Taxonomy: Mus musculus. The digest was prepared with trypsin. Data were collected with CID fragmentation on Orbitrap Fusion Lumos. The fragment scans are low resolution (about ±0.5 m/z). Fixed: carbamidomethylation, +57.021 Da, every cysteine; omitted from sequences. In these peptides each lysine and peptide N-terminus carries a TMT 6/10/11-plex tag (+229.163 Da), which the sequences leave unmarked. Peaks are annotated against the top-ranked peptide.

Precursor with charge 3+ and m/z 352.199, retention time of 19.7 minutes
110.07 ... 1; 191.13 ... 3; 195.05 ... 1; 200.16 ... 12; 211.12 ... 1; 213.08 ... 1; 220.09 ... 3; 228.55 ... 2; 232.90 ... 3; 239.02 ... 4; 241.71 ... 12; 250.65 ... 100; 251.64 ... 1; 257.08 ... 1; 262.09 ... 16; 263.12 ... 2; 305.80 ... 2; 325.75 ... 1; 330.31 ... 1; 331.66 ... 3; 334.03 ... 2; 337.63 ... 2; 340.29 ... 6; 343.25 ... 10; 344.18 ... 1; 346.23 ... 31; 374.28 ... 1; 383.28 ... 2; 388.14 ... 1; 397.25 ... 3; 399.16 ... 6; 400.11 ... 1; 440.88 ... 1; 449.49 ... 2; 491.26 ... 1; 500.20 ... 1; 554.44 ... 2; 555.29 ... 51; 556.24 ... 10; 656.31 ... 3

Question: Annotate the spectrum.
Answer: y2 (262.09) | y3 (399.16) | y4++ (250.65) | b1 (343.25) | b3 (555.29) | b4 (656.31) | b5++ (397.25) | y4-H2O++ (241.71) | precursor-H2O+++ (346.23) | y3 13C (400.11) | b3 13C (556.24)

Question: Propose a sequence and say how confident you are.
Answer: {"IPDTHSR": 0.98}

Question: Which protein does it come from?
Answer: Starch-binding domain-containing protein 1 (Stbd1, Q8C7E7), residues 121 to 127.

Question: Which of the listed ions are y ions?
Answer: y2, y3 and y4.